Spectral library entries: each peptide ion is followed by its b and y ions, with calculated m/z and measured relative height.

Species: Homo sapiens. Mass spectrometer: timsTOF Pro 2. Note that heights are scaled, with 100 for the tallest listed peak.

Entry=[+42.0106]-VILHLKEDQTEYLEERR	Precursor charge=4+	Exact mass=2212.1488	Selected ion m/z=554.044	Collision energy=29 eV
Product m/z|Intensity|ion
230.635|66|y(3)++
331.220|45|y(2)+
351.698|14|y(5)++
433.230|75|y(6)++
460.263|28|y(3)+
497.751|100|y(7)++
548.275|48|y(8)++
589.305|20|y(4)+
612.304|78|y(9)++
674.859|33|b(11)++
734.339|64|y(11)++
756.391|59|b(12)++
798.387|48|y(12)++
854.929|43|y(13)++
980.000|55|y(15)++
//

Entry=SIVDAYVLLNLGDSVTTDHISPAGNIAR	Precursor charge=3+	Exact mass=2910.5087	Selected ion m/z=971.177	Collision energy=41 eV
Product m/z|Intensity|ion
300.192|20|b(3)+
415.219|19|b(4)+
486.256|46|b(5)+
530.305|19|y(5)+
649.319|62|b(6)+
676.849|22|y(13)++
698.394|11|y(7)+
726.384|36|y(14)++
748.388|37|b(7)+
769.900|25|y(15)++
785.426|47|y(8)+
827.413|19|y(16)++
855.924|73|y(17)++
861.472|33|b(8)+
898.510|34|y(9)+
912.466|28|y(18)++
969.487|71|y(19)++
974.556|24|b(9)+
1026.029|100|y(20)++
1035.569|40|y(10)+
1082.572|39|y(21)++
1107.568|20|b(21)++
1132.106|45|y(22)++
1201.683|36|b(11)+
1213.637|7|y(23)++
1249.156|16|y(24)++
1251.644|9|y(12)+
1258.704|47|b(12)+
1306.669|63|y(25)++
1352.692|9|y(13)+
1356.204|59|y(26)++
1538.792|16|y(15)+
//

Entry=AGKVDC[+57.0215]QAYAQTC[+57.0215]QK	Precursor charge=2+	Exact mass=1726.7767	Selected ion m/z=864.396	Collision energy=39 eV
Product m/z|Intensity|ion
356.229|12|b(4)+
435.202|26|y(3)+
471.256|37|b(5)+
536.250|100|y(4)+
631.287|27|b(6)+
664.308|11|y(5)+
735.345|71|y(6)+
759.345|22|b(7)+
830.383|57|b(8)+
898.409|11|y(7)+
969.446|74|y(8)+
993.446|61|b(9)+
1064.483|48|b(10)+
1097.504|38|y(9)+
1192.542|11|b(11)+
1257.535|64|y(10)+
1293.589|24|b(12)+
1372.562|12|y(11)+
1471.630|11|y(12)+
//

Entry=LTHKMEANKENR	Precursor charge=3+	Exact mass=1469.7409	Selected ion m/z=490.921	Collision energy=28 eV
Product m/z|Intensity|ion
273.653|33|y(4)++
289.162|28|y(2)+
330.675|54|y(5)++
352.198|21|b(3)+
366.193|50|y(6)++
418.204|100|y(3)+
463.232|21|b(8)++
480.293|12|b(4)+
496.235|44|y(8)++
546.299|38|y(4)+
560.282|75|y(9)++
611.333|12|b(5)+
628.812|27|y(10)++
660.342|46|y(5)+
679.336|39|y(11)++
731.379|25|y(6)+
811.413|7|b(7)+
860.422|17|y(7)+
991.463|14|y(8)+
1119.557|37|y(9)+
//